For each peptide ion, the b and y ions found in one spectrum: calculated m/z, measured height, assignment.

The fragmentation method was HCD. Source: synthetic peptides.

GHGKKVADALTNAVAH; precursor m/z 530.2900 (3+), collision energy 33
156.077	100	y(1)
195.088	67	b(2)
227.114	65	y(2)
252.109	6	b(3)
254.653	2	b(5)^2
256.135	1	y(5)^2
304.187	5	b(6)^2
306.659	4	y(6)^2
326.182	13	y(3)
339.706	10	b(7)^2
363.201	3	y(7)^2
380.204	6	b(4)
397.219	35	y(4)
432.738	34	b(9)^2
489.280	28	b(10)^2
508.299	5	b(5)
511.262	30	y(5)
539.804	11	b(11)^2
596.825	16	b(12)^2
605.333	3	y(12)^2
607.367	5	b(6)
612.310	56	y(6)
632.344	28	b(13)^2
669.380	2	y(13)^2
678.405	6	b(7)
681.878	5	b(14)^2
697.891	11	y(14)^2
717.397	4	b(15)^2
725.394	12	y(7)
793.432	4	b(8)
796.431	8	y(8)
864.469	9	b(9)
911.458	6	y(9)
977.553	4	b(10)
982.495	5	y(10)
1078.600	1	b(11)
1081.564	2	y(11)
1263.680	1	b(13)

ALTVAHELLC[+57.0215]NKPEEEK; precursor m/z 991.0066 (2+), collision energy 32
147.113	4	y(1)
185.128	17	b(2)
276.155	9	y(2)
286.176	35	b(3)
385.245	11	b(4)
405.198	12	y(3)
456.282	9	b(5)
534.241	6	y(4)
593.341	27	b(6)
631.293	100	y(5)
722.383	46	b(7)
759.388	17	y(6)
763.369	29	y(12)^2
788.911	4	b(14)^2
798.888	17	y(13)^2
835.467	33	b(8)
848.422	9	y(14)^2
853.433	5	b(15)^2
873.431	12	y(7)
898.946	14	y(15)^2
917.954	8	b(16)^2
948.551	26	b(9)
955.488	2	y(16)^2
1033.462	27	y(8)
1108.582	9	b(10)
1146.546	23	y(9)
1222.625	10	b(11)
1259.630	29	y(10)
1350.720	20	b(12)
1388.673	22	y(11)
1525.732	26	y(12)
1576.815	3	b(14)
1596.769	14	y(13)
1695.837	2	y(14)
1705.858	2	b(15)
1796.885	2	y(15)

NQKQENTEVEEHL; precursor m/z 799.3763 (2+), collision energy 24
243.109	59	b(2)
269.161	48	y(2)
371.204	21	b(3)
398.203	24	y(3)
499.262	28	b(4)
527.246	37	y(4)
626.314	23	y(5)
628.305	18	b(5)
665.299	4	b(11)^2
678.326	88	y(11)^2
733.829	100	b(12)^2
742.348	28	b(6)
742.355	28	y(12)^2
755.357	13	y(6)
843.396	5	b(7)
856.405	18	y(7)
970.448	27	y(8)
972.438	7	b(8)
1071.506	16	b(9)
1099.490	38	y(9)
1200.549	16	b(10)
1227.549	62	y(10)
1329.592	28	b(11)
1355.644	35	y(11)

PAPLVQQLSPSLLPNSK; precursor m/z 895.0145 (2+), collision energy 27
147.113	2	y(1)
169.097	5	b(2)
234.145	3	y(2)
266.150	5	b(3)
348.188	2	y(3)
379.234	16	b(4)
445.241	69	y(4)
478.302	19	b(5)
558.325	12	y(5)
606.361	10	b(6)
656.367	1	y(12)^2
671.409	3	y(6)
705.901	2	y(13)^2
734.420	9	b(7)
758.441	2	y(7)
810.970	100	y(15)^2
846.488	8	y(16)^2
847.504	15	b(8)
855.493	28	y(8)
934.536	14	b(9)
942.525	33	y(9)
1055.609	18	y(10)
1118.620	2	b(11)
1183.668	14	y(11)
1231.704	5	b(12)
1311.727	24	y(12)
1344.789	16	b(13)
1410.795	11	y(13)
1523.879	2	y(14)
1620.932	3	y(15)

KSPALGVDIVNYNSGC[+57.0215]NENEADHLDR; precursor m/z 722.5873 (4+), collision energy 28
157.097	3	b(3)^2
175.119	16	y(1)
216.134	6	b(2)
219.110	6	y(5)^3
270.648	2	y(4)^2
290.146	10	y(2)
327.203	6	b(7)^2
363.680	2	y(6)^2
384.224	6	b(4)
384.716	15	b(8)^2
403.230	12	y(3)
428.201	2	y(7)^2
441.258	11	b(9)^2
458.190	2	y(11)^3
485.223	3	y(8)^2
490.792	7	b(10)^2
497.308	21	b(5)
506.208	4	y(13)^3
540.289	18	y(4)
544.222	2	y(14)^3
547.814	8	b(11)^2
549.744	4	y(9)^2
554.330	13	b(6)
598.576	7	y(15)^3
606.766	8	y(10)^2
629.346	12	b(12)^2
636.591	4	y(16)^3
653.398	16	b(7)
655.316	13	y(5)
669.613	5	y(17)^3
686.367	2	b(13)^2
686.781	13	y(11)^2
715.292	62	y(12)^2
726.353	15	y(6)
729.883	6	b(14)^2
758.808	85	y(13)^2
768.425	100	b(8)
815.829	98	y(14)^2
881.509	91	b(9)
891.405	4	y(24)^3
895.431	3	b(17)^2
897.361	51	y(15)^2
954.382	85	y(16)^2
969.438	14	y(8)
980.578	33	b(10)
1003.917	17	y(17)^2
1094.620	22	b(11)
1098.481	5	y(9)
1117.972	3	y(19)^2
1212.524	7	y(10)
1257.684	4	b(12)
1429.576	3	y(12)
1516.608	2	y(13)

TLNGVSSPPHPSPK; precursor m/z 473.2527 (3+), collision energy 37
147.113	10	y(1)
215.139	30	b(2)
244.166	46	y(2)
283.158	9	y(5)^2
329.182	2	b(3)
331.198	13	y(3)
331.685	9	y(6)^2
380.211	50	y(7)^2
386.203	6	b(4)
423.727	5	y(8)^2
428.250	58	y(4)
467.243	3	y(9)^2
565.309	15	y(5)
662.362	40	y(6)
759.415	100	y(7)
846.447	18	y(8)
933.479	49	y(9)
1032.547	3	y(10)
1089.569	2	y(11)

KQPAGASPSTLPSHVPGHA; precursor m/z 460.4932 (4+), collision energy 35
191.098	1	y(4)^2
213.129	1	b(4)^2
227.114	21	y(2)
241.640	1	b(5)^2
257.161	7	b(2)
277.158	2	b(6)^2
284.135	7	y(3)
309.161	14	y(6)^2
320.674	5	b(7)^2
352.677	6	y(7)^2
368.193	2	y(11)^3
369.201	1	b(8)^2
381.188	100	y(4)
400.544	34	y(12)^3
401.204	69	y(8)^2
412.717	1	b(9)^2
429.554	1	y(13)^3
457.746	12	y(9)^2
463.241	1	b(10)^2
480.257	17	y(5)
482.272	22	b(5)
508.270	7	y(10)^2
519.279	2	b(16)^3
538.286	1	b(17)^3
551.786	18	y(11)^2
553.309	40	b(6)
600.312	13	y(12)^2
617.315	5	y(6)
640.341	15	b(7)
643.828	1	y(13)^2
704.347	5	y(7)
801.400	26	y(8)
914.484	2	y(9)
1015.532	1	y(10)
1102.564	1	y(11)

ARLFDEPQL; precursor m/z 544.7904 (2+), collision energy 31
132.102	12	y(1)
228.146	3	b(2)
260.160	2	y(2)
341.230	2	b(3)
357.213	12	y(3)
366.687	2	b(6)^2
415.214	2	b(7)^2
488.298	6	b(4)
603.325	42	b(5)
732.367	100	b(6)
829.420	6	b(7)
957.479	15	b(8)